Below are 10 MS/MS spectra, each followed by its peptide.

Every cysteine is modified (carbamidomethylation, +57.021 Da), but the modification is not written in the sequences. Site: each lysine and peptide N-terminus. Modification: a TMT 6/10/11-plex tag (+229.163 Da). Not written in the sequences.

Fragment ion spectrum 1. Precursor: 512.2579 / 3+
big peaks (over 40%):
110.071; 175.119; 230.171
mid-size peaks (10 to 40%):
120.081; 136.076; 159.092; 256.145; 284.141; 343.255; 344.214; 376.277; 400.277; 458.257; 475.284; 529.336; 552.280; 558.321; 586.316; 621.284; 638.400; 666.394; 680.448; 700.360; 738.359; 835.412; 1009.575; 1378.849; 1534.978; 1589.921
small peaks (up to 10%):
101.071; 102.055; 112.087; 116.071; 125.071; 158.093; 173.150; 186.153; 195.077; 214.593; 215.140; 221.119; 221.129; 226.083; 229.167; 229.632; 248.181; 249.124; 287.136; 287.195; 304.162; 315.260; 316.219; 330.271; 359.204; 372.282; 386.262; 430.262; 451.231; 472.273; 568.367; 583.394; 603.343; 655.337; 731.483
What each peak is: 175.119 (y1), 304.162 (y2), 451.231 (y3), 552.280 (y4), 738.359 (y5), 835.412 (y6), 344.214 (b1), 458.257 (b2), 586.316 (b3), 700.360 (b4), 158.093 (y1-NH3), 287.136 (y2-NH3), 316.219 (a1), 430.262 (a2), 558.321 (a3), 101.071 (Imm-Q), 102.055 (Imm-E), 112.087 (Imm-R-NH3), 120.081 (Imm-F), 159.092 (Imm-W), 230.171 (cleaved tag)
Best match: NNQNPWTFER [99%]
Chemical formula: C65[13C]4H100N19[15N]O20; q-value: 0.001

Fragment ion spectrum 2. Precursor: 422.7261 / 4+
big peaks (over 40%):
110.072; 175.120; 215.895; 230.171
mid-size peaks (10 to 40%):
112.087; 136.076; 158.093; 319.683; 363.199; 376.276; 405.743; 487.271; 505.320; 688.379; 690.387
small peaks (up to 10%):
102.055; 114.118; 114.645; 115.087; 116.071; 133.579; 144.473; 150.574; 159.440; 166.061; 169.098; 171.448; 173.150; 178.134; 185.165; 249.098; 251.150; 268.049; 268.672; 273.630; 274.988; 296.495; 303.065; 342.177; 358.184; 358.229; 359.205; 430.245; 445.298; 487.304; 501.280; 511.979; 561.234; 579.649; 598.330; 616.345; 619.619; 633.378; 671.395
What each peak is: 175.120 (y1), 359.205 (y3), 430.245 (y4), 501.280 (y5), 598.330 (y6), 319.683 (b3++), 363.199 (b4++), 158.093 (y1-NH3), 342.177 (y3-NH3), 505.320 (b2-H2O), 110.072 (Imm-H), 112.087 (Imm-R-NH3), 230.171 (cleaved tag)
Best match: RHDSLHDPAAPSR [99%]
Chemical formula: C68[13C]4H115N24[15N]O22; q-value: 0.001

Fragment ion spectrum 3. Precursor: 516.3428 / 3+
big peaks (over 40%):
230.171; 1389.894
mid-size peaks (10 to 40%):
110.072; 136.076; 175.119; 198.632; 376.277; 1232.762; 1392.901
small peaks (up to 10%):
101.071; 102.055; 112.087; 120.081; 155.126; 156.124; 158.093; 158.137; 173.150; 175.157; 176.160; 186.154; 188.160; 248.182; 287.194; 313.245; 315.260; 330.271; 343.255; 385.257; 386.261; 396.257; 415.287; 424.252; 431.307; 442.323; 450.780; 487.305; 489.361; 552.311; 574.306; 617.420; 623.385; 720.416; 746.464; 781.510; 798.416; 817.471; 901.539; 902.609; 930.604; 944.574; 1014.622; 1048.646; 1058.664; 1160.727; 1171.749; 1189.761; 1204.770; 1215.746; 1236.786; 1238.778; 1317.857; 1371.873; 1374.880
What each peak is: 376.277 (y1), 489.361 (y2), 617.420 (y3), 746.464 (y4), 1204.770 (y6), 343.255 (b1), 930.604 (b4), 1058.664 (b5), 1171.749 (b6), 315.260 (a1), 902.609 (a4), 101.071 (Imm-Q), 102.055 (Imm-E), 230.171 (cleaved tag)
Best match: LTKEQLK [90%]
Chemical formula: C62[13C]12H130N13[15N]3O18; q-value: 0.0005

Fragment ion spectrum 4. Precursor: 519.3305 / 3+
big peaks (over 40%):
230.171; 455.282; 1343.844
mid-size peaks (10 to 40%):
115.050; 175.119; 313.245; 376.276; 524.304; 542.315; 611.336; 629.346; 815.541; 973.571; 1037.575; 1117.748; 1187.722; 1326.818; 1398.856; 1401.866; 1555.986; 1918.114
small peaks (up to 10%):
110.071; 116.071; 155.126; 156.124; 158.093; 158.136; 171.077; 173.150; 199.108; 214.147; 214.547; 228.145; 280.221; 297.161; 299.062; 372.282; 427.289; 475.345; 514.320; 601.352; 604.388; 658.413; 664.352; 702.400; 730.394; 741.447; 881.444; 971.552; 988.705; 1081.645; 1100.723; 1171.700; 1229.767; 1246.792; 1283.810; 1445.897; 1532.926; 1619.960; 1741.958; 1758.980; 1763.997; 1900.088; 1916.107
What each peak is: 376.276 (y1), 475.345 (y2), 604.388 (y3), 741.447 (y4), 815.541 (b3), 1081.645 (b5), 1555.986 (parent), 110.071 (Imm-H), 230.171 (cleaved tag)
Best match: KLDHEVK [90%]
Chemical formula: C62[13C]12H125N14[15N]3O18; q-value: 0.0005

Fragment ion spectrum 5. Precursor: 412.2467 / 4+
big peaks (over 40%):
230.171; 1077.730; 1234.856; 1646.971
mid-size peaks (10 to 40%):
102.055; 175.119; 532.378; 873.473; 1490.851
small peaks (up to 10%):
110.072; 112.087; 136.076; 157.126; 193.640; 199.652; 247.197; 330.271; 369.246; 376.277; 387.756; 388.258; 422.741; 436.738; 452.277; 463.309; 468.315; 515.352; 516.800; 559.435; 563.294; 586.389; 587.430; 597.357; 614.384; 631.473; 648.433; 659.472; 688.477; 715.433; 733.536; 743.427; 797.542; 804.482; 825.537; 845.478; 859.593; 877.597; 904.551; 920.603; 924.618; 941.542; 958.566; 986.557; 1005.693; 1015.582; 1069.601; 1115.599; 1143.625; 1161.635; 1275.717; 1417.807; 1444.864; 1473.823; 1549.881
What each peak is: 175.119 (y1), 532.378 (y2), 387.756 (y4++), 452.277 (y5++), 516.800 (y6++), 1161.635 (y7), 193.640 (b1++), 614.384 (b3), 743.427 (b4), 436.738 (b5++), 515.352 (y2-NH3), 1143.625 (y7-H2O), 468.315 (b2-NH3), 597.357 (b3-NH3), 586.389 (a3), 715.433 (a4), 102.055 (Imm-E), 112.087 (Imm-R-NH3), 230.171 (cleaved tag)
Best match: RVEEELEKR [85%]; else other [15%]
Chemical formula: C65[13C]8H126N18[15N]2O22; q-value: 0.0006

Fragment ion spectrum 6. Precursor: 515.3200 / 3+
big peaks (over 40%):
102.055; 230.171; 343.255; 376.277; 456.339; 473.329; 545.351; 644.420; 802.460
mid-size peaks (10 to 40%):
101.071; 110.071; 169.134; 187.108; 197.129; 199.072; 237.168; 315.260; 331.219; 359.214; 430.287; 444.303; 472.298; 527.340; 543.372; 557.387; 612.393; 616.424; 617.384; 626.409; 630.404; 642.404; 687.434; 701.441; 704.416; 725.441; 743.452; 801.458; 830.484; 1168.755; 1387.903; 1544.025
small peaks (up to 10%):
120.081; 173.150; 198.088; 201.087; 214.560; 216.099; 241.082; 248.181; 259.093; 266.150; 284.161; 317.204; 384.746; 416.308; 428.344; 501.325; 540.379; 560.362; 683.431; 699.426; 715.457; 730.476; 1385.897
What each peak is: 376.277 (y1), 473.329 (y2), 237.168 (y2++), 560.362 (y3), 617.384 (y4), 704.416 (y5), 331.219 (b1), 444.303 (b2), 545.351 (b3), 644.420 (b4), 527.340 (b3-H2O), 626.409 (b4-H2O), 416.308 (a2), 616.424 (a4), 266.150 (PVS-H2O internal), 284.161 (PVS internal), 230.171 (cleaved tag)
Best match: TITVPVSGSPK [99%]
Chemical formula: C64[13C]8H124N14[15N]2O20; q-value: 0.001

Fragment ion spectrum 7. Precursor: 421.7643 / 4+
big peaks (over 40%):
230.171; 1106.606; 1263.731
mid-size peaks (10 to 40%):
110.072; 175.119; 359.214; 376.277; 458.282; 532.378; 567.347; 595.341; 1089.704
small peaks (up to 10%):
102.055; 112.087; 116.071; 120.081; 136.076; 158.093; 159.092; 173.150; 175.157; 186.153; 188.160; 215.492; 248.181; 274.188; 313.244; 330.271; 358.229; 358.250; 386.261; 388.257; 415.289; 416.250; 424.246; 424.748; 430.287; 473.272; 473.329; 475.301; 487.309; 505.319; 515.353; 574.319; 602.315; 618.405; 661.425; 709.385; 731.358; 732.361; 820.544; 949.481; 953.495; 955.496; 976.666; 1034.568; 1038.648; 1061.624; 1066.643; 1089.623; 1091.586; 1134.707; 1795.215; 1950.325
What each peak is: 376.277 (y1), 505.319 (y2), 618.405 (y3), 1089.704 (y5), 359.214 (b1), 458.282 (b2), 595.341 (b3), 709.385 (b4), 1066.643 (b5), 487.309 (y2-H2O), 430.287 (a2), 567.347 (a3), 1038.648 (a5), 102.055 (Imm-E), 110.072 (Imm-H), 230.171 (cleaved tag)
Best match: EVHNKLEK [99%]
Chemical formula: C67[13C]12H133N16[15N]3O20; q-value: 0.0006

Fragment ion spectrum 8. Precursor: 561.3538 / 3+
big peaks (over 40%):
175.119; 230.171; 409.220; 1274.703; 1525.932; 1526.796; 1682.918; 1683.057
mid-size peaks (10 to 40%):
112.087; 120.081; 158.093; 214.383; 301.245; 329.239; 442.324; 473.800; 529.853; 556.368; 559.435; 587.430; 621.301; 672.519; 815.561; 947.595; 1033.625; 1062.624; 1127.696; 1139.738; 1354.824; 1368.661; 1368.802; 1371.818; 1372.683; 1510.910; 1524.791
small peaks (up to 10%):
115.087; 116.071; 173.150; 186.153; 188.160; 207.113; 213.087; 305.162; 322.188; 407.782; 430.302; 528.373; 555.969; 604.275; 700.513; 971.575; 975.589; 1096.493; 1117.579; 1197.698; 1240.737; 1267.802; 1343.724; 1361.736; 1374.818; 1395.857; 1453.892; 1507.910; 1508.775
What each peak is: 175.119 (y1), 1240.737 (y8), 329.239 (b1), 442.324 (b2), 556.368 (b3), 158.093 (y1-NH3), 301.245 (a1), 528.373 (a3), 112.087 (Imm-R-NH3), 230.171 (cleaved tag)
Best match: VLNPQKQQLR [90%]
Chemical formula: C69[13C]8H134N20[15N]2O19; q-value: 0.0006

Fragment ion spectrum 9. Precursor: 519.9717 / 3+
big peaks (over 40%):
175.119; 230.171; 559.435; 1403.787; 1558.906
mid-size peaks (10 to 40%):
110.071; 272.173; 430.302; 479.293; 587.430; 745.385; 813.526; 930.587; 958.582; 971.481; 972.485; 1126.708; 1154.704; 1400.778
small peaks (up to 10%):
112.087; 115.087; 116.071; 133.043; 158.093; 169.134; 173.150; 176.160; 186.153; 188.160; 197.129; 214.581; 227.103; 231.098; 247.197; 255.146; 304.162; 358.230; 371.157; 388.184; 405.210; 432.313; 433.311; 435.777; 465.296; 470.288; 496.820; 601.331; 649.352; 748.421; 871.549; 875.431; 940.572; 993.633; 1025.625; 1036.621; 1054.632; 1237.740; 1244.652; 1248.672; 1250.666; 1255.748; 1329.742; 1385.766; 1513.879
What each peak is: 175.119 (y1), 304.162 (y2), 405.210 (y3), 601.331 (y5), 745.385 (y7), 971.481 (y9), 587.430 (b1), 813.526 (b3), 435.777 (b4++), 479.293 (b5++), 1054.632 (b6), 158.093 (y1-NH3), 388.184 (y3-NH3), 470.288 (b5-H2O++), 1036.621 (b6-H2O), 559.435 (a1), 371.157 (PEGS internal), 112.087 (Imm-R-NH3), 230.171 (cleaved tag)
Best match: KPEGSPVTER [99%]
Chemical formula: C62[13C]8H118N16[15N]2O21; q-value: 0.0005

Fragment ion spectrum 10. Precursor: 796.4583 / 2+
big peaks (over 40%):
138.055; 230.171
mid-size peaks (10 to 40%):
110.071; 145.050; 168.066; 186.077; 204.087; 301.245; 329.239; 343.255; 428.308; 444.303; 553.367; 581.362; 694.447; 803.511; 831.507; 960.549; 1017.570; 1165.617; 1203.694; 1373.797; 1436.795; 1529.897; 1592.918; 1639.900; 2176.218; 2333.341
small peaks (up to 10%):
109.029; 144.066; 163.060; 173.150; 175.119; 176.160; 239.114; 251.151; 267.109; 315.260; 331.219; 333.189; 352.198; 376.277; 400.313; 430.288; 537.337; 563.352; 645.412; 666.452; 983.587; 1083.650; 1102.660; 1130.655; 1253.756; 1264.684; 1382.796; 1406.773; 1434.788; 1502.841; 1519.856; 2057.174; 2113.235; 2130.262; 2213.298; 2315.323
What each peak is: 175.119 (y1), 329.239 (b1), 428.308 (b2), 301.245 (a1), 400.313 (a2), 110.071 (Imm-H), 230.171 (cleaved tag)
Best match: VVPQQITHTSPR [90%]
Chemical formula: C67[13C]4H119N20[15N]O20; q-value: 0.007

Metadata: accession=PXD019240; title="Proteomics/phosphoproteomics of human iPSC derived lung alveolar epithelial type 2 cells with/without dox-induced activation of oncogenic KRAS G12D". The sample was prepared from Homo sapiens. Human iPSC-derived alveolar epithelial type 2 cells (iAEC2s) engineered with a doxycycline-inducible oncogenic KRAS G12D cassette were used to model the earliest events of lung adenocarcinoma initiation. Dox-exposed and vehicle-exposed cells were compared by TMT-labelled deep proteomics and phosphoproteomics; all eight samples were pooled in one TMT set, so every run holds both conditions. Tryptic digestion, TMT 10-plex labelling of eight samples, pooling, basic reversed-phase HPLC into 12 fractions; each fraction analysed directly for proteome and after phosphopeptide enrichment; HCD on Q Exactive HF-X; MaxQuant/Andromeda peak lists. Peptides were produced with trypsin as the protease. Acquired on Q Exactive HF-X. Note that fragments of known charge are reported as if singly charged.